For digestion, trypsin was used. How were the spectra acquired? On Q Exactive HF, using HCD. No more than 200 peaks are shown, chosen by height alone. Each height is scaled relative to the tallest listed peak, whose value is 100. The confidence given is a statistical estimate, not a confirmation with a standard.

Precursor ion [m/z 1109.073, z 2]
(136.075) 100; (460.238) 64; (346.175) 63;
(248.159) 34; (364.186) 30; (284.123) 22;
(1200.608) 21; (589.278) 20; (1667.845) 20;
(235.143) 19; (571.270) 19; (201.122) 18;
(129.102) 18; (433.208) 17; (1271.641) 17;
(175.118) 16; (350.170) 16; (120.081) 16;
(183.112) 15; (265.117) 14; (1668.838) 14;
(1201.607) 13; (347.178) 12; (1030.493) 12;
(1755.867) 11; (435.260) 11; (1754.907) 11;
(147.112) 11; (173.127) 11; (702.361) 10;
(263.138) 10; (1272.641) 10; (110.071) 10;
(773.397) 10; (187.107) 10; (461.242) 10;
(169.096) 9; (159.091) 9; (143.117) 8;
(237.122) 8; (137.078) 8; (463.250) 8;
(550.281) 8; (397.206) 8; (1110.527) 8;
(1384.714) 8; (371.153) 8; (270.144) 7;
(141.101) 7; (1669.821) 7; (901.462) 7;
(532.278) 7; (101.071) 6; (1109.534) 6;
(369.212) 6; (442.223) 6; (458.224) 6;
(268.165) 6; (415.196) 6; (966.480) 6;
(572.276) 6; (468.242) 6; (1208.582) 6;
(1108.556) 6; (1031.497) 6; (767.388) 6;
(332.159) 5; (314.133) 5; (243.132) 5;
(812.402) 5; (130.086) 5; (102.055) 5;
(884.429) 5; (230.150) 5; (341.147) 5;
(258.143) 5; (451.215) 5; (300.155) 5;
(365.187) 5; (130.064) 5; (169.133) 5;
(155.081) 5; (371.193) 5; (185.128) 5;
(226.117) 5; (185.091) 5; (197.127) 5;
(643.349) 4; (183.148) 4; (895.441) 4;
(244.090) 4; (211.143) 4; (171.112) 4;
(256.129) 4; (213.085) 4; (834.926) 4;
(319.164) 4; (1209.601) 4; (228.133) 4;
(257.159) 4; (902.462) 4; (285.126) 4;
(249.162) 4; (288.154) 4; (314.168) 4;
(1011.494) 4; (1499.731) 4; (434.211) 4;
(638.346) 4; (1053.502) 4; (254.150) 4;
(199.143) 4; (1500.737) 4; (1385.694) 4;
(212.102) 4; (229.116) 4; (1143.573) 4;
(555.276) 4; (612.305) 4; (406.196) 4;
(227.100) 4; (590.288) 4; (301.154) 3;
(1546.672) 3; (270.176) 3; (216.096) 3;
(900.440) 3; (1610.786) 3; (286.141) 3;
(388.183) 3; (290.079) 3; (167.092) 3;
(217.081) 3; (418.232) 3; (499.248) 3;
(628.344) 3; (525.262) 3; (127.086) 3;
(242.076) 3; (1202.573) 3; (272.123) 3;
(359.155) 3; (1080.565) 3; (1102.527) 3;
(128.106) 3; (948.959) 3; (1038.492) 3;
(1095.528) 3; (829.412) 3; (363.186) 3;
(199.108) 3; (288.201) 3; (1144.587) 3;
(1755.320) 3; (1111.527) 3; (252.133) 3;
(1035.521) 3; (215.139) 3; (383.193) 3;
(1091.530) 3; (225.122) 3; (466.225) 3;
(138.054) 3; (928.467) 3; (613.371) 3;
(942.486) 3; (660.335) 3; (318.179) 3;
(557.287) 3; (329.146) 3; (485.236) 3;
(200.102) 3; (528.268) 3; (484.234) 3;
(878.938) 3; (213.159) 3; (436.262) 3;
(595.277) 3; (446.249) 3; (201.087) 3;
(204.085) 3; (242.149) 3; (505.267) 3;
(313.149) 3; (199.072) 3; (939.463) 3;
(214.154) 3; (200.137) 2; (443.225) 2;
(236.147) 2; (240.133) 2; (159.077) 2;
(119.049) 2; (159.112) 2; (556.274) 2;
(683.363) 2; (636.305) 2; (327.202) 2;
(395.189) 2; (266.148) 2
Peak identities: 147.112 = y1, 248.159 = y2, 363.186 = y3, 460.238 = y4, 589.278 = y5, 702.361 = y6, 773.397 = y7, 901.462 = y8, 1030.493 = y9, 1143.573 = y10, 1200.608 = y11, 1271.641 = y12, 1384.714 = y13, 1499.731 = y14, 1667.845 = y16, 1754.907 = y17, 201.122 = b2, 364.186 = b3, 463.250 = b4, 550.281 = b5, 129.102 = y1-18, 130.086 = y1-17, 230.150 = y2-18, 442.223 = y4-18, 571.270 = y5-18, 884.429 = y8-17, 183.112 = b2-18, 346.175 = b3-18, 532.278 = b5-18, 928.467 = b9-18, 173.127 = a2, 435.260 = a4, 141.101 = int. PA-28, 143.117 = int. GL-28, 159.112 = int. VS-28, 169.096 = int. PA, 171.112 = int. GL, 185.091 = int. SP, 185.128 = int. LA, 187.107 = int. VS, 199.072 = int. DT-18, 199.108 = int. EP-28, 200.102 = int. QA, 213.085 = int. PD, 215.139 = int. LE-28, 217.081 = int. DT, 225.122 = int. LE-18, 227.100 = int. EP, 229.116 = int. DL, 235.143 = int. YV-28, 237.122 = int. TY-28, 242.149 = int. LAG, 243.132 = int. LE, 256.129 = int. SPA, 263.138 = int. YV, 265.117 = int. TY, 284.123 = int. PAD, 300.155 = int. ADL, 314.133 = int. PDT, 314.168 = int. AIE, 329.146 = int. EQA, 332.159 = int. YVS-18, 350.170 = int. YVS, 371.153 = int. SPAD, 371.193 = int. LEQ, 397.206 = int. PADL, 451.215 = int. TYVS, 468.242 = int. PADLA, 525.262 = int. PADLAG, 101.071 = Imm-Q, 102.055 = Imm-E, 136.075 = Imm-Y, 137.078 = Imm-Y M+1, 236.147 = int. YV-28 M+1, 249.162 = y2 M+1, 285.126 = int. PAD M+1, 347.178 = b3-18 M+1, 365.187 = b3 M+1, 436.262 = a4 M+1, 443.225 = y4-18 M+1, 461.242 = y4 M+1, 572.276 = y5-18 M+1, 902.462 = y8 M+1, 1031.497 = y9 M+1, 1201.607 = y11 M+1, 1272.641 = y12 M+1, 1500.737 = y14 M+1, 1668.838 = y16 M+1
Rank 1: VTYVSPADLAGLEQAIEPDTK
Conf.: very likely
Lower-ranked matches: -
Calculated monoisotopic mass: 2216.1212 Da; Explained intensity: 67%; Bonds covered: 18 of 20; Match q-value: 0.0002; Order not fixed by the main ion series: V1-T2, P6-A7